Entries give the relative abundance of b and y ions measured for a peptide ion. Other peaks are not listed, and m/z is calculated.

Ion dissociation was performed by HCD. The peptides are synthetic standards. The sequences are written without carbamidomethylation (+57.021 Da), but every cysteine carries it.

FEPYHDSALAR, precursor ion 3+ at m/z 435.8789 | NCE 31
- 175.1190, int 100 y1
- 215.6423, int 1 y4 2+
- 246.1561, int 10 y2
- 277.1183, int 26 b2
- 337.6503, int 3 b5 2+
- 359.2401, int 8 y3
- 374.1711, int 2 b3
- 385.2012, int 86 y7 2+
- 430.2773, int 7 y4
- 466.7329, int 24 y8 2+
- 515.2593, int 46 y9 2+
- 517.3093, int 30 y5
- 530.7404, int 1 b9 2+
- 632.3362, int 28 y6
- 769.3951, int 37 y7
- 932.4584, int 9 y8

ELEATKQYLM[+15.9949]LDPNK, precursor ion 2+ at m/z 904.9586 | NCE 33
- 147.1128, int 9 y1
- 243.1339, int 3 b2
- 473.2354, int 80 y4
- 586.3195, int 17 y5
- 633.3315, int 3 y10 2+
- 733.3549, int 3 y6
- 831.9058, int 4 b14 2+
- 1076.5623, int 100 b9
- 1223.5977, int 71 b10
- 1336.6818, int 59 b11

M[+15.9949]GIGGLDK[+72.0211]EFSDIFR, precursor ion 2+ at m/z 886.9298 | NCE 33
- 175.1190, int 16 y1
- 205.0641, int 32 b2
- 318.1482, int 44 b3
- 322.1874, int 12 y2
- 375.1697, int 5 b4
- 432.1911, int 3 b5
- 435.2714, int 23 y3
- 550.2984, int 8 y4
- 637.3304, int 20 y5
- 660.3021, int 2 b7
- 784.3988, int 31 y6
- 913.4414, int 31 y7
- 1113.5575, int 42 y8
- 1228.5845, int 54 y9
- 1341.6685, int 12 y10
- 1398.6899, int 27 y11
- 1455.7114, int 100 y12
- 1568.7955, int 5 y13
- 1625.8170, int 5 y14

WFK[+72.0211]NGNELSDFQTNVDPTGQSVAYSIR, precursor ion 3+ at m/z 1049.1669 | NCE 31
- 175.1190, int 56 y1
- 288.2030, int 8 y2
- 305.1714, int 4 y5 2+
- 334.1550, int 2 b2
- 375.2350, int 36 y3
- 534.2711, int 38 b3
- 538.2984, int 40 y4
- 589.8118, int 32 y11 2+
- 609.3355, int 40 y5
- 648.3140, int 25 b4
- 705.3355, int 18 b5
- 708.4039, int 36 y6
- 795.4359, int 42 y7
- 868.4341, int 32 y16 2+
- 877.3945, int 9 b14 2+
- 923.4945, int 26 y8
- 941.9683, int 10 y17 2+
- 948.4210, int 24 b7
- 980.5160, int 22 y9
- 1061.5051, int 7 b8
- 1148.5371, int 17 b9
- 1178.6165, int 100 y11
- 1263.5641, int 19 b10
- 1293.6433, int 71 y12
- 1392.7118, int 5 y13
- 1607.8024, int 6 y15
- 1639.7388, int 13 b13